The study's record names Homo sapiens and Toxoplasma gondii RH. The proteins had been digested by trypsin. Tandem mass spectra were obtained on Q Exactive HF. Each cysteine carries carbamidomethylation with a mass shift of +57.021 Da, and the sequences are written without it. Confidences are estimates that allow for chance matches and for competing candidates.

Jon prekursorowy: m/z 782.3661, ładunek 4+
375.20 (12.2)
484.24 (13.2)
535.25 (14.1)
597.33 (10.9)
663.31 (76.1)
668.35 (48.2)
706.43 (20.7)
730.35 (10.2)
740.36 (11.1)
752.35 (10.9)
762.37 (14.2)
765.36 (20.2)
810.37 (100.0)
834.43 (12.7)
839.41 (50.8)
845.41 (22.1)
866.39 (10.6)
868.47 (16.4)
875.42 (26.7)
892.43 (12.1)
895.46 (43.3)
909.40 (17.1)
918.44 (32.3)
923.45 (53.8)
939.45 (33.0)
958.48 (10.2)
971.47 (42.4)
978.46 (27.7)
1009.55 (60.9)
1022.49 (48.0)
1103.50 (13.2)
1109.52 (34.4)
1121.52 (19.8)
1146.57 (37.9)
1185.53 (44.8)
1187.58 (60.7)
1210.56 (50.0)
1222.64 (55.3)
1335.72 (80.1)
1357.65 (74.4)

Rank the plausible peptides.
- RAFCQFIM(+15.99)DPICTLFTSIM(+15.99)NDEKEK: near certain

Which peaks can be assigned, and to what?
810.37 [b_6], 663.31 [b_5], 1357.65 [y_11], 923.45 [b_7], 1210.56 [y_10], 1022.49 [y_8], 1185.53 [b_9], 895.46 [a_7], 971.47 [y_16++], 1146.57 [y_10-CH4SO], 1109.52 [y_9], 845.41 [y_7-CH4SO], 1121.52 [b_9-CH4SO], 909.40 [y_7], 762.37 [y_6], 535.25 [b_4], 866.39 [y_14++], 958.48 [y_8-CH4SO]

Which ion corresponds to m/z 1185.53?
Ion: b_9. m/z: 1185.53. Corresponds to the first 9 residues (RAFCQFIMD), charge 1+.